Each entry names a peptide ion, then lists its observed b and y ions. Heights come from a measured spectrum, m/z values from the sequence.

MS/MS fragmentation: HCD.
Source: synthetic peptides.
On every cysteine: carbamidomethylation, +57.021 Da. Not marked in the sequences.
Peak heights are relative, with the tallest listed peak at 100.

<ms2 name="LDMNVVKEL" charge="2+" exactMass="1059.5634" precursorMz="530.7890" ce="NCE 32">
<mz>132.102 229.118 261.145 360.159 389.239 416.733 474.202 488.308 573.270 587.376 672.339 701.419 800.433 832.460 929.476 947.487</mz>
<rel_int>22 73 7 6 100 3 16 62 20 25 5 37 1 30 16 35</rel_int>
<ann>"y1" "b2" "y2" "b3" "y3" "y7^2+" "b4" "y4" "b5" "y5" "b6" "y6" "b7" "y7" "b8" "y8"</ann>
</ms2>

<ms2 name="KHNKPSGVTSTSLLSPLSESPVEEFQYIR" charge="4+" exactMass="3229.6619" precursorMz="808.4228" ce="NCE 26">
<mz>175.119 266.161 288.203 363.700 380.204 424.741 451.266 475.264 484.272 508.299 513.283 545.634 569.304 579.325 583.328 590.803 612.339 612.820 634.320 655.353 669.362 684.364 692.384 716.715 725.904 726.393 742.357 769.420 792.752 817.947 847.425 855.436 874.489 890.941 918.005 949.521 982.526 984.479 1026.042 1074.568 1083.547 1124.103 1180.600 1188.624 1253.145 1267.632 1326.679 1396.674 1450.801 1483.706 1537.833</mz>
<rel_int>22 3 12 1 2 2 24 3 5 5 7 6 6 17 5 71 7 12 24 9 27 8 3 3 41 57 2 100 2 4 8 26 31 3 10 2 22 47 38 3 18 6 86 4 4 21 2 4 3 7 3</rel_int>
<ann>"y1" "b2" "y2" "y5^2+" "b3" "b8^2+" "y3" "b9^2+" "b14^3+" "b4" "b15^3+" "b16^3+" "b11^2+" "y4" "b17^3+" "y9^2+" "b18^3+" "b12^2+" "y10^2+" "b19^3+" "b13^2+" "b20^3+" "b6" "b21^3+" "b14^2+" "y5" "y12^2+" "b15^2+" "b23^3+" "b16^2+" "y14^2+" "y6" "b17^2+" "y15^2+" "b18^2+" "b9" "b19^2+" "y7" "b20^2+" "b21^2+" "y8" "b22^2+" "y9" "b23^2+" "b24^2+" "y10" "b25^2+" "y11" "b14" "y12" "b15"</ann>
</ms2>

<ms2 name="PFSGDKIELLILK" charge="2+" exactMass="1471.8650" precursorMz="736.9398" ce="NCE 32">
<mz>147.113 245.128 260.197 332.160 373.281 485.339 486.365 494.261 504.209 550.803 599.449 607.345 614.879 632.304 688.413 745.388 841.576 874.430 969.671 987.515 1084.698 1100.599 1141.719 1213.683 1228.751 1326.767 1375.820</mz>
<rel_int>61 42 100 14 29 3 10 18 21 40 8 14 40 18 43 17 17 14 7 36 5 62 15 42 43 10 11</rel_int>
<ann>"y1" "b2" "y2" "b3" "y3" "y8^2+" "y4" "b9^2+" "b5" "b10^2+" "y5" "b11^2+" "y11^2+" "b6" "y12^2+" "b7" "y7" "b8" "y8" "b9" "y9" "b10" "y10" "b11" "y11" "b12" "y12"</ann>
</ms2>

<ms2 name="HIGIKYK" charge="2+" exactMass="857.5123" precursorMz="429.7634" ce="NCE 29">
<mz>147.113 251.150 308.172 310.176 356.711 421.256 438.271 549.351 608.377 712.414 721.461</mz>
<rel_int>76 65 18 34 9 59 14 20 100 15 49</rel_int>
<ann>"y1" "b2" "b3" "y2" "b6^2+" "b4" "y3" "b5" "y5" "b6" "y6"</ann>
</ms2>

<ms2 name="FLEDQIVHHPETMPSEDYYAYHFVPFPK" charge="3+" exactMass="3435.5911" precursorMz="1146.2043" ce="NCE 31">
<mz>147.113 244.166 261.160 390.202 391.234 436.245 488.287 505.229 553.295 587.355 633.288 634.827 673.330 716.358 723.854 734.424 746.372 773.872 789.375 838.393 845.440 871.482 881.909 930.436 945.938 982.499 1003.452 1034.546 1084.983 1105.583 1119.558 1159.527 1166.515 1202.034 1216.611 1228.057 1268.646 1283.565 1296.586 1346.120 1352.095 1425.629 1431.710 1446.701 1475.163 1524.205 1546.737 1577.742 1588.727 1597.224 1859.864</mz>
<rel_int>8 100 19 5 8 4 63 6 2 15 8 4 12 3 14 12 7 2 8 4 5 17 2 10 3 19 17 11 10 15 32 8 7 8 2 4 12 6 4 4 5 8 6 3 7 2 4 10 4 3 14</rel_int>
<ann>"y1" "y2" "b2" "b3" "y3" "y7^2+" "y4" "b4" "y9^2+" "y5" "b5" "y10^2+" "b11^2+" "y11^2+" "b12^2+" "y6" "b6" "y12^2+" "b13^2+" "y13^2+" "b7" "y7" "y14^2+" "y15^2+" "b16^2+" "b8" "b17^2+" "y8" "b18^2+" "y9" "b9" "y19^2+" "b19^2+" "b20^2+" "b10" "y20^2+" "y10" "b21^2+" "y21^2+" "y22^2+" "b22^2+" "b23^2+" "y11" "b12" "b24^2+" "y25^2+" "y12" "b13" "y26^2+" "b26^2+" "y15"</ann>
</ms2>

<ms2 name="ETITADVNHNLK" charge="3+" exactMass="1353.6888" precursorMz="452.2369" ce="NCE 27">
<mz>147.113 231.098 260.197 313.174 362.709 374.240 420.222 455.741 506.265 562.807 613.330 625.342 724.410 839.437 910.474 1011.522</mz>
<rel_int>6 2 2 1 7 3 18 41 100 18 3 11 7 17 6 4</rel_int>
<ann>"y1" "b2" "y2" "y5^2+" "y6^2+" "y3" "y7^2+" "y8^2+" "y9^2+" "y10^2+" "y11^2+" "y5" "y6" "y7" "y8" "y9"</ann>
</ms2>

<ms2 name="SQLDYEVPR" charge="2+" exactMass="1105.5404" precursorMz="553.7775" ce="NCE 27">
<mz>175.119 216.098 272.172 329.182 332.177 371.240 444.209 446.232 500.283 510.261 607.272 663.346 736.315 778.373 835.383 891.457</mz>
<rel_int>3 77 23 10 2 12 7 1 19 2 2 34 2 61 1 100</rel_int>
<ann>"y1" "b2" "y2" "b3" "y5^2+" "y3" "b4" "y7^2+" "y4" "y8^2+" "b5" "y5" "b6" "y6" "b7" "y7"</ann>
</ms2>

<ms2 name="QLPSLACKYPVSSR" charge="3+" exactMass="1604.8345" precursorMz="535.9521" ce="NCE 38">
<mz>175.119 242.150 262.151 273.156 349.183 418.735 448.251 498.750 534.269 545.304 590.811 634.327 682.853 708.367 836.462 996.493 1067.530 1180.614 1267.646</mz>
<rel_int>13 7 1 12 14 1 11 5 2 100 3 9 14 44 18 22 17 2 4</rel_int>
<ann>"y1" "b2" "y2" "y5^2+" "y3" "y7^2+" "y4" "y8^2+" "y9^2+" "y5" "y10^2+" "y11^2+" "y12^2+" "y6" "y7" "y8" "y9" "y10" "y11"</ann>
</ms2>

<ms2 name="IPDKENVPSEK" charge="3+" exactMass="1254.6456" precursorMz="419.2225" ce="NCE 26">
<mz>147.113 211.144 230.624 276.155 363.187 398.714 460.240 465.748 523.262 559.309 571.788 673.352 697.352 796.420 802.394 930.489 1045.516</mz>
<rel_int>2 1 3 1 1 1 19 7 9 1 100 3 1 1 4 3 2</rel_int>
<ann>"y1" "b2" "y4^2+" "y2" "y3" "b7^2+" "y4" "y8^2+" "y9^2+" "y5" "y10^2+" "y6" "b6" "b7" "y7" "y8" "y9"</ann>
</ms2>